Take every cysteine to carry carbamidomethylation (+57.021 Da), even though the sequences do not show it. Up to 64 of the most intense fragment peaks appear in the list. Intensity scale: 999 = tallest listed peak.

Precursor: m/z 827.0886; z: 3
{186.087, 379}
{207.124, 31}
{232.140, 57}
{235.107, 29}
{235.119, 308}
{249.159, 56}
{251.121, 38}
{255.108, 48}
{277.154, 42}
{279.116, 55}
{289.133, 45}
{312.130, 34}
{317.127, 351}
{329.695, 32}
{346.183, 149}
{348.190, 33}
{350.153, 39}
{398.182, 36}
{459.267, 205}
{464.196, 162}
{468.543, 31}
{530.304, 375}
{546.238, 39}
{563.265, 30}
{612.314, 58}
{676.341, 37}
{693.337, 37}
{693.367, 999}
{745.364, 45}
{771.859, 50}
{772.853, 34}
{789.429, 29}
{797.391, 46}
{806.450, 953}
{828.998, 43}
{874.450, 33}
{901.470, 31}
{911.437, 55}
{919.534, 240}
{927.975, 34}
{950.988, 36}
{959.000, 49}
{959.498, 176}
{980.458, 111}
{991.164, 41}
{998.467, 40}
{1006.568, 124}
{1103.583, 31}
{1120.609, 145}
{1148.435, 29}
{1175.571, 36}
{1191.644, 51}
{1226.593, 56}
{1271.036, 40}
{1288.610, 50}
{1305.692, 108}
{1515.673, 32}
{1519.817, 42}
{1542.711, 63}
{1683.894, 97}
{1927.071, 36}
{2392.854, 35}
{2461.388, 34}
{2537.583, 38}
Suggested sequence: NAMFVPHYTLNANSIIYALNGR (0.99)
PTMs: none
Elemental formula: C112H171N31O31S
Precursor error: -1.5 ppm
Organism: Glycine max
Precursor neutral mass: 2478.244 Da
Stretches of unproven order: N1-A2, P6-Y8, T9-L10, G21-R22
Annotated peaks:
| m/z | ion |
|---|---|
| 186.09 | b2 |
| 207.12 | internal-PH-CO |
| 232.14 | y2 |
| 235.11 | internal-YA |
| 235.12 | internal-PH |
| 249.16 | internal-IY-CO |
| 251.12 | internal-MF-CO |
| 277.15 | internal-IY |
| 279.12 | internal-MF |
| 289.13 | a3 |
| 317.13 | b3 |
| 346.18 | y3 |
| 348.19 | internal-IYA |
| 350.15 | internal-AMF |
| 398.18 | internal-PHY |
| 459.27 | y4 |
| 464.20 | b4 |
| 530.30 | y5 |
| 546.24 | b5-NH3 |
| 563.27 | b5 |
| 612.31 | internal-PHYTL |
| 676.34 | y6-NH3 |
| 693.37 | y6 |
| 771.86 | b14-H2O(2+) |
| 789.43 | y7-NH3 |
| 806.45 | y7 |
| 901.47 | y16-H2O(2+) |
| 919.53 | y8 |
| 959.00 | y17(2+) |
| 1006.57 | y9 |
| 1103.58 | y10-NH3 |
| 1120.61 | y10 |
| 1191.64 | y11 |
| 1288.61 | b11 |
| 1305.69 | y12 |
| 1519.82 | y14 |
| 1542.71 | b14-H2O |

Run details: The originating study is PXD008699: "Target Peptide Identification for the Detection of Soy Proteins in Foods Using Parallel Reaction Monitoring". This one is from Glycine max. The study sought target peptides for detecting soy protein in foods such as a cookie matrix using parallel reaction monitoring. Soy ingredients were extracted and digested and analysed by data-dependent discovery LC-MS/MS to find candidate peptides. Proteins were digested with trypsin. Acquired on Q Exactive with HCD.